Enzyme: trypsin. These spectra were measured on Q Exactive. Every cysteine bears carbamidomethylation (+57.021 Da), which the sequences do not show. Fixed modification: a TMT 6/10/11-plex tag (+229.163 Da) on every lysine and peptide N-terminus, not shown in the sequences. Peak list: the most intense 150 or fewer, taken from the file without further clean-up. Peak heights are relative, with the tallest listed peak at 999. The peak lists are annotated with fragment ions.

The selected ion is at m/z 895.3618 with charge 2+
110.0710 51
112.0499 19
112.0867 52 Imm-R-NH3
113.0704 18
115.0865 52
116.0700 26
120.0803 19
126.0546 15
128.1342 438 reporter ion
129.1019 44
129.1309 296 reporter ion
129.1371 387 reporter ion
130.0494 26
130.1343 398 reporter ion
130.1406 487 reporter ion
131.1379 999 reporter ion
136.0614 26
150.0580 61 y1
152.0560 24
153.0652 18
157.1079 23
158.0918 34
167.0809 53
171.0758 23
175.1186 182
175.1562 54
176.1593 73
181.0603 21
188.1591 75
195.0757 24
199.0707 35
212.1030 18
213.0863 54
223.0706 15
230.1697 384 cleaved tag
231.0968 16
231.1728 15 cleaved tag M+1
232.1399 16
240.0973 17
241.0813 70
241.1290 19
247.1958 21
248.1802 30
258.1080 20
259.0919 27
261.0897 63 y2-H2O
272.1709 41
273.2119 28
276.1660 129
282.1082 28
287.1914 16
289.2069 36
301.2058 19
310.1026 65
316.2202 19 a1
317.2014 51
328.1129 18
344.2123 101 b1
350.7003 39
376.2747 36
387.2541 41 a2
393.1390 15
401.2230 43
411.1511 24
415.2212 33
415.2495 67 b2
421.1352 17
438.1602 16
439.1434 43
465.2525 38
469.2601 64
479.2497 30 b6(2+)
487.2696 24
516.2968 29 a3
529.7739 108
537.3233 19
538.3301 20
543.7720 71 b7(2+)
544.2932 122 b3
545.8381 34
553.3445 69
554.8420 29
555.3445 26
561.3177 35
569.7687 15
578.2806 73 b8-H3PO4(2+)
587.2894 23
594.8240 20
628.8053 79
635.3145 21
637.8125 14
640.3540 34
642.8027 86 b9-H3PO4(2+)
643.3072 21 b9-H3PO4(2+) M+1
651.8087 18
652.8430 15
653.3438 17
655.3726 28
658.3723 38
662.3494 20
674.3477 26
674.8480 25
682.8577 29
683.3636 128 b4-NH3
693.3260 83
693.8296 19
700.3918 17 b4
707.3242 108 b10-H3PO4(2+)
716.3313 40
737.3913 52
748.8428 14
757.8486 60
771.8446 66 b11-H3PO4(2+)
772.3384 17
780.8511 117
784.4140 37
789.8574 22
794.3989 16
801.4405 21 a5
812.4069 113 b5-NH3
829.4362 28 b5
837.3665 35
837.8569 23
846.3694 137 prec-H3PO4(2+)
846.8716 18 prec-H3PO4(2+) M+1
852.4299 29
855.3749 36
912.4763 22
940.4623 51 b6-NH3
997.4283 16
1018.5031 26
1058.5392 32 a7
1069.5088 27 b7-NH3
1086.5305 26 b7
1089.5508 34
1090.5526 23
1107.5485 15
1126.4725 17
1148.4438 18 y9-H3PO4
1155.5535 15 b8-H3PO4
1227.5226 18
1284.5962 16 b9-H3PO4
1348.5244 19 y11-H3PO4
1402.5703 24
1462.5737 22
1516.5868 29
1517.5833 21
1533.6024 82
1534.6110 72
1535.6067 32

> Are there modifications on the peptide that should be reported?
Yes, the peptide carries phosphorylation on S8.

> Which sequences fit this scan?
NAEREQES[+79.9663]EEEM (99%)

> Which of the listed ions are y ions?
y1.

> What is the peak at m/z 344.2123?
The annotation at m/z 344.2123 is b1, which stands for the first residue (N), charge 1+.

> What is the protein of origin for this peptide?
Transmembrane protein 45A (TMEM45A, Q9NWC5), residues 264 to 275.